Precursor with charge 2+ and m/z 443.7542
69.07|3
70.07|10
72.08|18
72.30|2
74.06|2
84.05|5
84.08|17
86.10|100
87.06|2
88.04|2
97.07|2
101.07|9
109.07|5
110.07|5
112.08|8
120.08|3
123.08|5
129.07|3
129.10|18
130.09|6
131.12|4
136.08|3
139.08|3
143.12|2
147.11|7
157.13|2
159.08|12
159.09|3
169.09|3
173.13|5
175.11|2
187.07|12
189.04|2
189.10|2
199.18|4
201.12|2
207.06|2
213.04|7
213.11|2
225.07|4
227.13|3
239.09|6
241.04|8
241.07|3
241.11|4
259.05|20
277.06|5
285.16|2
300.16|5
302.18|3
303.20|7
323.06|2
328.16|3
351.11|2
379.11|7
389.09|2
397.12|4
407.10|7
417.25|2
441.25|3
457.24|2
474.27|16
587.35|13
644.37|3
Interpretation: DAILGNK(+27.99)K
How sure: probable, 90%
PTMs: formylation on K7
Molecular formula: C38H67N11O13
Matched intensity: 52%
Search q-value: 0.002
Protein: Viral histone-like protein (hupB, A0A0K2GIF8)
Position in protein: 89-96
Precursor neutral mass: 885.494 Da
Residues whose order the peaks leave open: D1-A2
Fragment assignments: imm L/I (86.10), y_1-18 (129.10), imm K-17 (84.08), y_4 (474.27), y_5 (587.35), b_2 (187.07), a_2 (159.08), y_1 (147.11), y_2 (303.20), y_1-17 (130.09), b_3 (300.16), int. GNK(+27.99) (328.16), int. LGNK(+27.99) (441.25), y_3 (417.25), a_1 (88.04), y_4-17 (457.24), imm N (87.06), int. LGN (285.16)

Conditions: Sample organism: Nitrospira moscoviensis. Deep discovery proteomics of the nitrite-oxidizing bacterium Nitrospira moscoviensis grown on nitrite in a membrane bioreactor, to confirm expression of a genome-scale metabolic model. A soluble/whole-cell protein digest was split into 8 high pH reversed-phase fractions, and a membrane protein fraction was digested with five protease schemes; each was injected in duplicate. Recorded for this sample: strain: M-1; genome: NZ_CP011801.1; material: cells; medium: NOB mineral salts medium with nitrite; setting: membrane bioreactor, steady state; extract: membrane protein fraction (DDM solubilised). Enzyme used for proteolysis: trypsin. Mass spectrometer: Q Exactive.